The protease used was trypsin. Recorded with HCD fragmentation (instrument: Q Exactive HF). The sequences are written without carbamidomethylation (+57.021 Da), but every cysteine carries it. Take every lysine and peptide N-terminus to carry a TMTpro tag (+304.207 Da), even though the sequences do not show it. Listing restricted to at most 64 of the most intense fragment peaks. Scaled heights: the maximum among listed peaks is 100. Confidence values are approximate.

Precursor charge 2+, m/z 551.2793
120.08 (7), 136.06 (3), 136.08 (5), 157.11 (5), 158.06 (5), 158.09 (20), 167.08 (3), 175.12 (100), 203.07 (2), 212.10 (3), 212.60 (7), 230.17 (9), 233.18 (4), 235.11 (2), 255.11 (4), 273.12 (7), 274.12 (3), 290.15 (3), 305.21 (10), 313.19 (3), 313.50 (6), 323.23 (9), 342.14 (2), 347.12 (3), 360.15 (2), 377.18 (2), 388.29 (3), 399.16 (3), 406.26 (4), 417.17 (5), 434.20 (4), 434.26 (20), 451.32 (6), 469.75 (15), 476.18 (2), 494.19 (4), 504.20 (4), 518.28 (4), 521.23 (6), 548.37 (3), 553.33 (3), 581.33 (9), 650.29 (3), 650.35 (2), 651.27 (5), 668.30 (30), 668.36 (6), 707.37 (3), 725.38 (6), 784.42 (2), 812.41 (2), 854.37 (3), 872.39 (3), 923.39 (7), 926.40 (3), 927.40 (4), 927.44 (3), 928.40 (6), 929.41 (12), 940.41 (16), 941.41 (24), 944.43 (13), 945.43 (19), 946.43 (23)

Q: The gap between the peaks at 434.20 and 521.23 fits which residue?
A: Difference 87.03, in line with serine (S) (residue mass 87.03).

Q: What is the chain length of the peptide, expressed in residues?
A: Residues: 7.

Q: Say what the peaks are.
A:
  175.12 y(1)
  290.15 y(2)
  377.18 y(3)
  434.20 y(4)
  521.23 y(5)
  668.30 y(6)
  434.26 b(1)
  581.33 b(2)
  668.36 b(3)
  725.38 b(4)
  812.41 b(5)
  927.44 b(6)
  157.11 y(1)-H2O
  158.09 y(1)-NH3
  273.12 y(2)-NH3
  360.15 y(3)-NH3
  417.17 y(4)-NH3
  504.20 y(5)-NH3
  650.29 y(6)-H2O
  651.27 y(6)-NH3
  650.35 b(3)-H2O
  707.37 b(4)-H2O
  406.26 a(1)
  553.33 a(2)
  784.42 a(5)
  203.07 internal SD
  235.11 internal FS
  347.12 internal SGSD
  120.08 F immonium
  305.21 cleaved tag

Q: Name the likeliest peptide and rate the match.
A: EFSGSDR (near certain, 99%)

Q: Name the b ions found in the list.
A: b1, b2, b3, b4, b5 and b6.

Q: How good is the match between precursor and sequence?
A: The m/z calculates to 551.2784, so the error is +1.6 ppm.

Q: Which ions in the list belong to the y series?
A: y1, y2, y3, y4, y5 and y6.